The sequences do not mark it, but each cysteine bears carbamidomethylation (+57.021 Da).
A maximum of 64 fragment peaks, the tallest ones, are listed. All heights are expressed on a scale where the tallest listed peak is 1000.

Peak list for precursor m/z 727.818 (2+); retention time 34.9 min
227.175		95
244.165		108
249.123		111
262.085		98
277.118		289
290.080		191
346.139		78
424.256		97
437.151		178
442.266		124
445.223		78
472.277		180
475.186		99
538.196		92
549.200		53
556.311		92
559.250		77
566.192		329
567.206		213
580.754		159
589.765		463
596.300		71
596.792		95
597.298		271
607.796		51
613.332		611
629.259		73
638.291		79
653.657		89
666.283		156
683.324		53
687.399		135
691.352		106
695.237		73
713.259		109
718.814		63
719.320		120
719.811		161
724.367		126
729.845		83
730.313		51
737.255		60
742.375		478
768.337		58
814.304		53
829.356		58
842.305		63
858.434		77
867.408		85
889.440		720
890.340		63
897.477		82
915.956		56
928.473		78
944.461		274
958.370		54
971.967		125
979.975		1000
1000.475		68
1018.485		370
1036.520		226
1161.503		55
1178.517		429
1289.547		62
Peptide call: FECEFEGNPTPK
Posterior probability: 99%
PTMs: only the fixed ones
Formula: C64H91N15O22S
Calculated monoisotopic mass: 1453.6184 Da
Intensity explained: 54%
Bonds covered: 8 of 11
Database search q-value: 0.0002
Fragment annotation:
244.17 y2
442.27 y4
556.31 y5
613.33 y6
742.38 y7
889.44 y8
445.22 y8^2
1018.49 y9
1178.52 y10
589.77 y10^2
277.12 b2
437.15 b3
566.19 b4
713.26 b5
842.31 b6
424.26 y4-18
596.30 y6-17
724.37 y7-18
1000.48 y9-18
580.75 y10-18^2
1289.55 y11-18
249.12 a2
538.20 a4
814.30 a6
718.81 prec-18^2
262.09 EC-28 internal
290.08 EC internal

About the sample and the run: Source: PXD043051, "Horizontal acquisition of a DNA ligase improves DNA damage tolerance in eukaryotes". Source organism: Adineta vaga. Recorded for this sample: material: whole animal soluble protein extract. Proteolysis was carried out with trypsin. Measurements were performed with timsTOF Pro as the instrument.